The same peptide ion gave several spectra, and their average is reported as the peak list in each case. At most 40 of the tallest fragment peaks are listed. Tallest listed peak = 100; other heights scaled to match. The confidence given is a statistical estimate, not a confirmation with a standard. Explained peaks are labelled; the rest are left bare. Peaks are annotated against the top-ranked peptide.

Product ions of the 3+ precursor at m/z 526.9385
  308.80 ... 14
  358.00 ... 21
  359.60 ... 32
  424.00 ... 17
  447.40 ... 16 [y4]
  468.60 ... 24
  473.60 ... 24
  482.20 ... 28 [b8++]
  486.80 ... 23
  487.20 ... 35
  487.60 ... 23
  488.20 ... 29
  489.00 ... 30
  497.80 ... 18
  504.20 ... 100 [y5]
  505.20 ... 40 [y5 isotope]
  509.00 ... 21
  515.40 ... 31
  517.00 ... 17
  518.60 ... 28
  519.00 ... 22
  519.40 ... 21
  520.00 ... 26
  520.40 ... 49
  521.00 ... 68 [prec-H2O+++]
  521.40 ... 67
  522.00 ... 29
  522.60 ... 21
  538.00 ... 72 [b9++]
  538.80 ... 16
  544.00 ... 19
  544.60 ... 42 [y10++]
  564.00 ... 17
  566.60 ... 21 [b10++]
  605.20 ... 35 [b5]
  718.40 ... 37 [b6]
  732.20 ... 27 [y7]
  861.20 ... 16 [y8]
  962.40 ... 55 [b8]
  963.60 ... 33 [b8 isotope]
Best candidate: YTLNILEDLGDGQK - firm
Modified residues: none
Calculated mass: 1577.7937 Da
Explained intensity: 47%
Protein match: Plastin-2 (lcp1, Q6P698)
Order not fixed by the main ion series: Y1-N4, D11-K14

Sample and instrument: The origin of the sample is Danio rerio. Fragmentation: CID. Low-resolution MS/MS; allow 0.5 m/z on fragment masses.